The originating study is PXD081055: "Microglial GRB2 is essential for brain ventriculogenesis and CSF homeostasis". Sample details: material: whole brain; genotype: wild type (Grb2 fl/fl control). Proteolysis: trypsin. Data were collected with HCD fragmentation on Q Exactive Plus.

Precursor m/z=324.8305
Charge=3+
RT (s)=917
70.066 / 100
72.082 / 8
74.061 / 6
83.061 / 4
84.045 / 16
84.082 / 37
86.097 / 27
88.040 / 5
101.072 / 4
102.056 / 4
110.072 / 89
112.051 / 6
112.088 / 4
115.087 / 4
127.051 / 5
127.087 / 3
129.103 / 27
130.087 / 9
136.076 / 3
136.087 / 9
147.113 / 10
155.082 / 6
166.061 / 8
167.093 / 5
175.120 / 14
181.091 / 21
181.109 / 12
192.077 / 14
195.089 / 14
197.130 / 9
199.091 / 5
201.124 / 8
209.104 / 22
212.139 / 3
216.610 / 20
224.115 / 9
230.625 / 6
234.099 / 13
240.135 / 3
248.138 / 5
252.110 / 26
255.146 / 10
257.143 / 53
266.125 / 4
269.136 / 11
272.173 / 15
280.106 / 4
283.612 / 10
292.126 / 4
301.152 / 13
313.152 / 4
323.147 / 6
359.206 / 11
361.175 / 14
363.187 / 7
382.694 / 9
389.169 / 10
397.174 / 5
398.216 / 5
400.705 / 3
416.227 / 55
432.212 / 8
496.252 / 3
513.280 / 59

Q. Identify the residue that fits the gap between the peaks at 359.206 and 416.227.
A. The distance between the peaks is 57.021, which fits the residue mass of glycine (G), 57.021.

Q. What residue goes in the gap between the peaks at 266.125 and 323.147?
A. With a residue mass of 57.021, glycine (G) matches the gap of 57.022.

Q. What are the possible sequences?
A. AHGGHPGSPR (99%)

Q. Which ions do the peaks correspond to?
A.
imm(P): 70.066
imm(H): 110.072
imm(R-NH3): 112.088
internal PG-CO: 127.087
internal PG: 155.082
internal HG-CO: 167.093
y1: 175.120
a2: 181.109
internal HG: 195.089
b2: 209.104
y5-H2O^2+: 248.138
internal HGG: 252.110
y2-NH3: 255.146
y5^2+: 257.143
b3: 266.125
y2: 272.173
y9^3+: 301.152
b4: 323.147
y3: 359.206
y8^2+: 382.694
internal HGGH: 389.169
y4-H2O: 398.216
y4: 416.227
y5-NH3: 496.252
y5: 513.280